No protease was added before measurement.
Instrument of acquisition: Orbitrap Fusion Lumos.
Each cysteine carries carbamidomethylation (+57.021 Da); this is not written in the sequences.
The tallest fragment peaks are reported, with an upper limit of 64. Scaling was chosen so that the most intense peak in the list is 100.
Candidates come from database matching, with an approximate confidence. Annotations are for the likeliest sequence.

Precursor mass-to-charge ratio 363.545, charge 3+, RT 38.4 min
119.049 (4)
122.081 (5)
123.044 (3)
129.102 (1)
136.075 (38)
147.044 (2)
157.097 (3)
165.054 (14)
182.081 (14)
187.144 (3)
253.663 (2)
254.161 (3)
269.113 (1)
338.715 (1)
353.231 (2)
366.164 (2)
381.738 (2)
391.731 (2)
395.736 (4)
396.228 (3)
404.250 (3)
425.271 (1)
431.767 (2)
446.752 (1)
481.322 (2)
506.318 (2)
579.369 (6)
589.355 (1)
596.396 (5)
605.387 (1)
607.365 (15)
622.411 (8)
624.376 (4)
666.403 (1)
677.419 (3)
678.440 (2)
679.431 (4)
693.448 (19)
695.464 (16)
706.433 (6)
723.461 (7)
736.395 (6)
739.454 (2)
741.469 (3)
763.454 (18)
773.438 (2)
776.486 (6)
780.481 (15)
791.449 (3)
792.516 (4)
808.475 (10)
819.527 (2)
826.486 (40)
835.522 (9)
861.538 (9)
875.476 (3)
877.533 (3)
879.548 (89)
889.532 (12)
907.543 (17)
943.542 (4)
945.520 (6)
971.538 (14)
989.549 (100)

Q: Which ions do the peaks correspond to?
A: y(1)+ +Y (182.081), y(2)+ +S (269.113), y(3)+ +P (366.164), y(6)+ +IRT (736.395), y(7)++ +R (446.752), y(8)+ +P (989.549), b(3)+ +VPR (353.231), b(5)+ +IR (622.411), b(6)+ +T (723.461), b(8)+ +PS (907.543), y(7)-NH3+ (875.476), y(8)-H2O+ (971.538), b(5)-NH3+ (605.387), b(6)-NH3+ (706.433), b(8)-H2O+ (889.532), a(6)+ (695.464), a(8)+ (879.548), immonium Y (136.075)

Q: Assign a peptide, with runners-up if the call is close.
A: VPRIRTPSY
Assignment confidence: secure, 99%

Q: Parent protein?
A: Histone-lysine N-methyltransferase 2A (KMT2A, Q03164, Homo sapiens), residues 2142 to 2150.

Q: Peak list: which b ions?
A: b3, b5, b6 and b8.

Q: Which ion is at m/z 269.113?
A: The signal at m/z 269.113 corresponds to y(2)+, namely the last 2 residues (SY), charge 1+.